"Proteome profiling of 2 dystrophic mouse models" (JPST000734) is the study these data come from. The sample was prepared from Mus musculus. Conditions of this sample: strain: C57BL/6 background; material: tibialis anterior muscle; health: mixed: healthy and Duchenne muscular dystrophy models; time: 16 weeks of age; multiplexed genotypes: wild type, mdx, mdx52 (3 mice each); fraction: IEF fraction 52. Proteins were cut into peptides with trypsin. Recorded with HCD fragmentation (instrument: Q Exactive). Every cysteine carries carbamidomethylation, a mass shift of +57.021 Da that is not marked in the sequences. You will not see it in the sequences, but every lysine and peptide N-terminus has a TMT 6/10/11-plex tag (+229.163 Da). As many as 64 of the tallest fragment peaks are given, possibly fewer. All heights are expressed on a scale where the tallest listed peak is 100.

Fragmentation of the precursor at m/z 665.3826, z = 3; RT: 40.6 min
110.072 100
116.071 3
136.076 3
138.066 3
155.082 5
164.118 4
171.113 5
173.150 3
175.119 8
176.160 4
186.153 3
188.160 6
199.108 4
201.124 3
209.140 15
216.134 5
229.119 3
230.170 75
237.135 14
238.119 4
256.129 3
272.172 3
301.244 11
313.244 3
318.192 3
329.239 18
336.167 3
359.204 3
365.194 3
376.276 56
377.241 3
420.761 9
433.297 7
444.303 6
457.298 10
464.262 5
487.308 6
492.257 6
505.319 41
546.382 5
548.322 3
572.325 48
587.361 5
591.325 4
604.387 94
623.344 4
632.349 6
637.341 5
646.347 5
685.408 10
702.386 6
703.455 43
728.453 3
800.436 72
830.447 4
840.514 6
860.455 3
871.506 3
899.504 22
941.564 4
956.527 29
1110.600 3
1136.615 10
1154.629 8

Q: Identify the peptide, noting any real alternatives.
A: VQDIDVGPTHVVEK, probability 99%

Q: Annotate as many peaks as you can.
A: 110.072 -> imm(H) | 155.082 -> internal GP | 171.113 -> internal PT-CO | 199.108 -> internal PT | 201.124 -> internal DI-CO | 209.140 -> internal HV-CO | 229.119 -> internal DI | 230.170 -> intact tag | 237.135 -> internal HV | 238.119 -> internal GPT-H2O | 256.129 -> internal GPT | 301.244 -> a1 | 329.239 -> b1 | 336.167 -> internal PTH | 376.276 -> y1 | 420.761 -> y5^2 | 457.298 -> b2 | 487.308 -> y2-H2O | 505.319 -> y2 | 548.322 -> y8^2 | 572.325 -> b3 | 587.361 -> y3-NH3 | 604.387 -> y3 | 637.341 -> b10-H2O^2 | 646.347 -> b10^2 | 685.408 -> b4 | 703.455 -> y4 | 800.436 -> b5 | 840.514 -> y5 | 871.506 -> a6 | 899.504 -> b6 | 941.564 -> y6 | 956.527 -> b7 | 1136.615 -> b9-H2O | 1154.629 -> b9

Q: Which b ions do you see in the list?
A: b1, b2, b3, b4, b5, b6, b7, b9 and b10.

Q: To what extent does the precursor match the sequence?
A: m/z calculated: 665.3823. Resulting error: +0.5 ppm.

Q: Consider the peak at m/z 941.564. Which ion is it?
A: The identity of the m/z 941.564 peak is y6: the last 6 residues (THVVEK), charge 1+.

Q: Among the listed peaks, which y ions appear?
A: y1, y2, y3, y4, y5, y6 and y8.